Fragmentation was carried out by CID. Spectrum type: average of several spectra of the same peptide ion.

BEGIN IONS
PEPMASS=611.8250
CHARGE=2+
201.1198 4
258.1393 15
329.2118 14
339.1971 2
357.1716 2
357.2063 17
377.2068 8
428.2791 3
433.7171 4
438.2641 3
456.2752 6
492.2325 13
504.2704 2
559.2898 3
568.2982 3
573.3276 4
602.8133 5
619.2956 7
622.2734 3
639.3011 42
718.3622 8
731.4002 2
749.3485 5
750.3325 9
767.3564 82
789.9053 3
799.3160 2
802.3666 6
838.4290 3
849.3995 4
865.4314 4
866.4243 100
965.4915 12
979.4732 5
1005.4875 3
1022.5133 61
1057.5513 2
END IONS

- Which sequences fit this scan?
  SLGVVQFDTTR - confident, 99%

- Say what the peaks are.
  377.2068 (y3 +TTR) | 492.2325 (y4 +D) | 639.3011 (y5 +F) | 767.3564 (y6 +Q) | 866.4243 (y7 +V) | 433.7171 (y7++) | 965.4915 (y8 +V) | 1022.5133 (y9 +G) | 568.2982 (y10++ +L) | 201.1198 (b2 +SL) | 258.1393 (b3 +G) | 357.2063 (b4 +V) | 456.2752 (b5 +V) | 731.4002 (b7 +QF) | 622.2734 (y5-NH3) | 749.3485 (y6-H2O) | 750.3325 (y6-NH3) | 849.3995 (y7-NH3) | 1005.4875 (y9-NH3) | 559.2898 (y10-H2O++) | 339.1971 (b4-H2O) | 438.2641 (b5-H2O) | 329.2118 (a4) | 428.2791 (a5) | 602.8133 (prec-H2O++)